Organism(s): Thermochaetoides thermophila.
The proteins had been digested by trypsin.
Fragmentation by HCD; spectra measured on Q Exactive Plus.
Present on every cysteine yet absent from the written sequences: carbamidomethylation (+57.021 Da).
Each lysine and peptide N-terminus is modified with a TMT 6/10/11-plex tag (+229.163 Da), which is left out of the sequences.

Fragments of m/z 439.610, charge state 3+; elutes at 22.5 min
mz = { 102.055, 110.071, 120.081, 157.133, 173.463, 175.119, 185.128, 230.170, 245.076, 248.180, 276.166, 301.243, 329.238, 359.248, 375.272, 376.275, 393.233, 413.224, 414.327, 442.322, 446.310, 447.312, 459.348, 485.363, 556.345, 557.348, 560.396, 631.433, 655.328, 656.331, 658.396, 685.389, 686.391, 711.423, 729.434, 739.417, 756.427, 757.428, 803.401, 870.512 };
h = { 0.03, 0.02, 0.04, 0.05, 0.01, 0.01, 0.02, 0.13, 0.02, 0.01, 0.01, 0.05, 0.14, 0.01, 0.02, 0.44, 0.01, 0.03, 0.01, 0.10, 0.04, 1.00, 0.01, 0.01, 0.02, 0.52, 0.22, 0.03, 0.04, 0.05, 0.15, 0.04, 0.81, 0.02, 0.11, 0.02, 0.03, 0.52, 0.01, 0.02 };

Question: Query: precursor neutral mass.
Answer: 1315.808 Da; that is (m/z − 1.00728) times 3.

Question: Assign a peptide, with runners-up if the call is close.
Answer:
1. VIDEALAK	almost certain

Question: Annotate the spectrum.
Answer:
102.055: imm. E
157.133: int(AL-CO)
185.128: int(AL)
230.170: tag ion
245.076: int(DE)
301.243: a1
329.238: b1
359.248: y1-NH3
376.275: y1
414.327: a2
442.322: b2
447.312: y2
557.348: b3
560.396: y3
631.433: y4
658.396: a4
686.391: b4
729.434: a5
739.417: b5-H2O
757.428: b5
870.512: b6

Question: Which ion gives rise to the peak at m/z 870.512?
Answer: The ion b6 gives the peak at m/z 870.512; it corresponds to the first 6 residues (VIDEAL), charge 1+.

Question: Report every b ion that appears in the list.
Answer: b1, b2, b3, b4, b5 and b6.

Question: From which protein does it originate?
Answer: Metalloendopeptidase-like protein (CTHT_0036690, G0S7K9, Chaetomium thermophilum), residues 135 to 142.

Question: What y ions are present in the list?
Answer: y1, y2, y3 and y4.